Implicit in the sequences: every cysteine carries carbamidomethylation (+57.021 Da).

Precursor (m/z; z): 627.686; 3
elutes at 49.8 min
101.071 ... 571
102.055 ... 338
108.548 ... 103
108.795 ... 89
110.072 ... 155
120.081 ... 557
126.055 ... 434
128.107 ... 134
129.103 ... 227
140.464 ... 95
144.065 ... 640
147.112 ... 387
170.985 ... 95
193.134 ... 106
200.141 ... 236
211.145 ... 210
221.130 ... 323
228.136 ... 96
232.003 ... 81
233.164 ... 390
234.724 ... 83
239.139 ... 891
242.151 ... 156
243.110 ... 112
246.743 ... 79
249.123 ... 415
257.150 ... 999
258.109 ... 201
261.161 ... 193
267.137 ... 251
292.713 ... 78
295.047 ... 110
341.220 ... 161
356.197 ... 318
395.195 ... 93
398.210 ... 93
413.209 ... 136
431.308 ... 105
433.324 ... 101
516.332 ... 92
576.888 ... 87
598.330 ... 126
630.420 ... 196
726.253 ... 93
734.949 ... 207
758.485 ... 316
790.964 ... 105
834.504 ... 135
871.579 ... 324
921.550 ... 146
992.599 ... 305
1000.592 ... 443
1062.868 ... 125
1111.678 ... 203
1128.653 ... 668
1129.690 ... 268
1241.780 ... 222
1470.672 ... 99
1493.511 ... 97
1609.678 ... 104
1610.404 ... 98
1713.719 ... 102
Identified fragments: 147.112 y1, 431.308 y3, 1000.592 y8, 1128.653 y9, 413.209 b3, 129.103 y1-H2O, 267.137 b2-H2O, 395.195 b3-H2O, 144.065 a1, 257.150 a2, 341.220 int(NLI), 101.071 immonium Q, 102.055 immonium E
Peptide call: (ac)-ELQNLIQELQQARKK
Certainty: highly likely, 90%
Elemental formula: C81H141N25O26
Calculated monoisotopic mass: 1880.0480 Da
Intensity explained: 35%
Species: Homo sapiens
Neutral mass: 1880.036 Da
Order taken from the database: E1-Q3, N4-I6, E8-A12, R13-K14

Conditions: organism=Homo sapiens. The peptides come from proteins digested with trypsin. These are HCD spectra.